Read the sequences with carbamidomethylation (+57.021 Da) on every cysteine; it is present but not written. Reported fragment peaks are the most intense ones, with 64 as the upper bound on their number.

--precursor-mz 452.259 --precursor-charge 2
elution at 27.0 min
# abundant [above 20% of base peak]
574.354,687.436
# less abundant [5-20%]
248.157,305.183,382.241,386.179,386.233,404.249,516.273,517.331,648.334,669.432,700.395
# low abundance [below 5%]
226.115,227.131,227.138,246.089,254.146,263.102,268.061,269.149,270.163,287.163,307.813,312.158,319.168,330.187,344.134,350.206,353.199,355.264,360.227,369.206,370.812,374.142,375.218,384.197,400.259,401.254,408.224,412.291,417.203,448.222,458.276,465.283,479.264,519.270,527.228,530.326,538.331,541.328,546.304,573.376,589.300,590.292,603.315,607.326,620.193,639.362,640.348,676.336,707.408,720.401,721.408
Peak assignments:
- y2+ +TK, 248.157
- y3+ +G, 305.183
- y4+ +V, 404.249
- y5+ +L, 517.331
- y6+ +G, 574.354
- y7+ +L, 687.436
- y4-H2O+, 386.233
- y7-H2O+, 669.432
- b3-H2O+, 312.158
Peptide: DTLGLVGTK
Conf.: near certain
Explained intensity: 54%
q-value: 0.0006
Observed mass: 902.503 Da

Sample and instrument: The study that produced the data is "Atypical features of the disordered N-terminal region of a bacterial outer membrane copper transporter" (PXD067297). The sample analysed here came from Caulobacter vibrioides NA1000. Recorded for this sample: strain: NA1000; medium: PYE. For digestion, trypsin was used. Instrument for these spectra: timsTOF Pro.